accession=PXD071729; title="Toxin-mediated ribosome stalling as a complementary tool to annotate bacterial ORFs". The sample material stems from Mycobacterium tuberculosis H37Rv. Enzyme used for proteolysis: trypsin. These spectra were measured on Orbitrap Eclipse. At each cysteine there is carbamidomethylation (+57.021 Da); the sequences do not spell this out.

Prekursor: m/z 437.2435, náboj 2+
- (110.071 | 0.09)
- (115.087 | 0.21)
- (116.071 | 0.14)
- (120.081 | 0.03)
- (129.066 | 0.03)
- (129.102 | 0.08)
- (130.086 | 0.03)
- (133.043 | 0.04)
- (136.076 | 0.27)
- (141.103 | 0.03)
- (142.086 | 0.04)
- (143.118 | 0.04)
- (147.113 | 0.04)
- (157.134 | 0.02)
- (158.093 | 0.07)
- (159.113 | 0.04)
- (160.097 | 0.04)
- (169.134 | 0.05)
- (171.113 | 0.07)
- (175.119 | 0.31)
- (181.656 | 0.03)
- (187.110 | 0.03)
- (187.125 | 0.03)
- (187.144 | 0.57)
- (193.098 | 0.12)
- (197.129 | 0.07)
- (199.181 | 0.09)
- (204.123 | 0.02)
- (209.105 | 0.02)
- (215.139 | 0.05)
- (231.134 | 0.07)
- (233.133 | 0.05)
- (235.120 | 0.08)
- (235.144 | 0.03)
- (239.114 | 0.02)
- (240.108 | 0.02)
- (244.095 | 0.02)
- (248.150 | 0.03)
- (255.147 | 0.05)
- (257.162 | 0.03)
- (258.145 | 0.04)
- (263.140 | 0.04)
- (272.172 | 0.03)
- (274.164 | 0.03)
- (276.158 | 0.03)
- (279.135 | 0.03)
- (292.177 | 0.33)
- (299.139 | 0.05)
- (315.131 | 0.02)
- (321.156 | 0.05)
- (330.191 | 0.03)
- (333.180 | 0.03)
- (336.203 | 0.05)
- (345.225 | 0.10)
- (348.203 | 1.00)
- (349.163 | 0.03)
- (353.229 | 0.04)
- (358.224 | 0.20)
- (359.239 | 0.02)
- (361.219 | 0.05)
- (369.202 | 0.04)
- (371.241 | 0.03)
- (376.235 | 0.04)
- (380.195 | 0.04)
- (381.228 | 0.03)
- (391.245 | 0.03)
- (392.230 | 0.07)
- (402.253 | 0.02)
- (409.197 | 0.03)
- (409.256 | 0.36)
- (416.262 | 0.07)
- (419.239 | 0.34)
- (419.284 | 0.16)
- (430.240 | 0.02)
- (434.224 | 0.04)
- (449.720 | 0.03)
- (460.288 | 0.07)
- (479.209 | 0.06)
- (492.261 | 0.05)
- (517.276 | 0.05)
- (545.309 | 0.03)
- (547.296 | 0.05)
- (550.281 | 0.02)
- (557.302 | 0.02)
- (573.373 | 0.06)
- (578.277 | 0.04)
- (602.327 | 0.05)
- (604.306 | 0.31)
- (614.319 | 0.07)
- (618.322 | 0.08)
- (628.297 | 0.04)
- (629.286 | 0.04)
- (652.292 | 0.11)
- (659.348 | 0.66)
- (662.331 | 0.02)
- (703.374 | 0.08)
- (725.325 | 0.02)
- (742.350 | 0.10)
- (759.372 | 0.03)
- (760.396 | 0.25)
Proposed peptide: TIGGEALGR
Match probability: 98%
Mods: none
Formula: C36H64N12O13
Mass error: +1.0 ppm
Intensity explained: 22%
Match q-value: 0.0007
Protein match: Uncharacterized protein Rv2305 (Rv2305, P9WLD1)
Residues: 410-418
Protein's organism: Mycobacterium tuberculosis
Order not fixed by the main ion series: T1-I2, L7-G8
Assignments: y1-NH3 (158.093) | y1 (175.119) | a2 (187.144) | b2-H2O (197.129) | b2 (215.139) | int GGE (244.095) | int GGEA (315.131) | y3 (345.225) | y4 (416.262) | y5 (545.309) | y6 (602.327) | y7 (659.348)